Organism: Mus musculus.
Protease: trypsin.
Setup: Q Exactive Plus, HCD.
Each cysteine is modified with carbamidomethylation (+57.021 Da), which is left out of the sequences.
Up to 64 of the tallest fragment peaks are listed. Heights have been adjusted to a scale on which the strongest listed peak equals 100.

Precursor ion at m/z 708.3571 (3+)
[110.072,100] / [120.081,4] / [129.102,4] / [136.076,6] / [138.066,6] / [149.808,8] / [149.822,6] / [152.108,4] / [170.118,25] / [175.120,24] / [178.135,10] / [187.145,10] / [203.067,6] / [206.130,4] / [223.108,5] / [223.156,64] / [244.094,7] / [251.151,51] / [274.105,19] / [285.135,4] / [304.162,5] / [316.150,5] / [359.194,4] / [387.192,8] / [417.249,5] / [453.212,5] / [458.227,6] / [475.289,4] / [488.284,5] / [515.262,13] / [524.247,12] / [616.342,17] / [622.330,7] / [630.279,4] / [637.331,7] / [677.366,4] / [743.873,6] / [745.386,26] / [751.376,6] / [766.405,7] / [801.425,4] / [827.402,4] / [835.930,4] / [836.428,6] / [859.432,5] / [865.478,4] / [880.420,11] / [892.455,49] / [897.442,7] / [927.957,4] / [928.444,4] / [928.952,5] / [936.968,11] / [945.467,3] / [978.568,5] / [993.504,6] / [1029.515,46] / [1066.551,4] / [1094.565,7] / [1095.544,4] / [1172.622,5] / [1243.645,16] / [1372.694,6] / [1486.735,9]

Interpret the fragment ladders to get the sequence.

Converting the precursor at m/z 708.3571 (3+) to neutral mass gives 2122.049 Da.

From a start of water plus a proton (19.018), the y ions read from the C-terminal end:
y1 175.120: +156.102 = R
y2 304.162: +129.042 = E
y3 417.249: +113.087 = L/I
y4 488.284: +71.035 = A
y5 616.342: +128.058 = Q
y6 745.386: +129.044 = E
y7 892.455: +147.069 = F
y8 1029.515: +137.060 = H
y? 1243.645: +214.130 = maybe L/I + T; order not shown
y? 1372.694: +129.049 = E
y? 1486.735: +114.041 = N
What is left from the last y ion to MH+: 636.32 = residues left unassigned

Reading from the N-terminal end, the b series starts at a proton (1.007):
b2 251.151: +250.144 = maybe H + L/I; order not shown
b4 453.212: +202.061 = maybe A + M, or D + S; order not shown
b5 524.247: +71.035 = A
b6 637.331: +113.084 = L/I
b7 751.376: +114.045 = N
b8 880.420: +129.044 = E

The steps fix [gap 250.144][gap 202.061]ALNE[gap 214.130]HFEQALER, where a mass stands for residues that they leave open. Mass does not tell L from I, so L stands for either.

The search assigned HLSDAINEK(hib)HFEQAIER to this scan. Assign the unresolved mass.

- HL: calculated 250.143, observed 250.144
- SD: calculated 202.059, observed 202.061
- K(hib): calculated 214.132, observed 214.130
Peptide mass: 2122.044 Da (calculated).

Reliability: 90%
Peak labels:
175.120 → y1
304.162 → y2
417.249 → y3
488.284 → y4
616.342 → y5
745.386 → y6
892.455 → y7
1029.515 → y8
515.262 → y8++
1243.645 → y9
622.330 → y9++
1372.694 → y10
1486.735 → y11
743.873 → y11++
835.930 → y13++
936.968 → y15++
993.504 → y16++
251.151 → b2
453.212 → b4
524.247 → b5
637.331 → b6
751.376 → b7
880.420 → b8
927.957 → y15-H2O++
928.444 → y15-NH3++
223.156 → a2
203.067 → internal-SD
244.094 → internal-NE
274.105 → internal-SDA
285.135 → internal-HF
316.150 → internal-LSD
458.227 → internal-NEK(hib)
110.072 → immonium H
120.081 → immonium F
836.428 → y13++ M+1
928.952 → y15-NH3++ M+1